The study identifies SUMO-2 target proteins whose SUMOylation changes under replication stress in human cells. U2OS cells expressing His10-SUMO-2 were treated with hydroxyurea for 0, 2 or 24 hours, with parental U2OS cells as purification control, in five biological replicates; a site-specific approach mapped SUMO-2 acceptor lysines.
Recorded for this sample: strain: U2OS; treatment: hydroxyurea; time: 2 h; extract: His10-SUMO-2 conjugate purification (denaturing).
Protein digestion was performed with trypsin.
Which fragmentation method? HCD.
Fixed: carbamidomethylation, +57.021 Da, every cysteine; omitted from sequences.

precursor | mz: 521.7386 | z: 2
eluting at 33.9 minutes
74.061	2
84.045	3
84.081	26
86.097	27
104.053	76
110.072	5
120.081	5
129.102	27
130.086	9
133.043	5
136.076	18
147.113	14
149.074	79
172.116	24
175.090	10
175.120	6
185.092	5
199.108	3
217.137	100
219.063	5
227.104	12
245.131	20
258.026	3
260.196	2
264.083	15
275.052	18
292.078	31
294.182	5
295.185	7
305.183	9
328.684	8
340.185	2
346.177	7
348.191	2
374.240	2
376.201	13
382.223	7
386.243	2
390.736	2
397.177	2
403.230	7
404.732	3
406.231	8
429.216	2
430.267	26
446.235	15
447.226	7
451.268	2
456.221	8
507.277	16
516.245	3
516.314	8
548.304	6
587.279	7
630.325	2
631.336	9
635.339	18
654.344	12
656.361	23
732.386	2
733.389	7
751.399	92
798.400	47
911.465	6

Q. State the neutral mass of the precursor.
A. The expression (m/z − 1.00728) × 2 evaluates to 1041.463 Da.

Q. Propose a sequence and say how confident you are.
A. MCPFTTSAK (confidence 99%)

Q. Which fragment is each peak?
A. y1 +K (147.113); y3 +SA (305.183); y4 +T (406.231); y5 +T (507.277); y6 +F (654.344); y7 +P (751.399); y7²⁺ (376.201); y8²⁺ +C (456.221); b2 +MC (292.078); y1-H2O (129.102); y1-NH3 (130.086); y7-H2O (733.389); a2 (264.083); int. PFT (346.177); int. PFTT (447.226); immonium T (74.061); immonium K-NH3 (84.081); immonium M (104.053); immonium F (120.081); immonium C(cam) (133.043)

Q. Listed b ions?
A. b2.

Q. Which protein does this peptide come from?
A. Zinc finger protein 644 (ZNF644, Q9H582), residues 590 to 598.

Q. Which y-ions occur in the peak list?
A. y1, y3, y4, y5, y6, y7 and y8.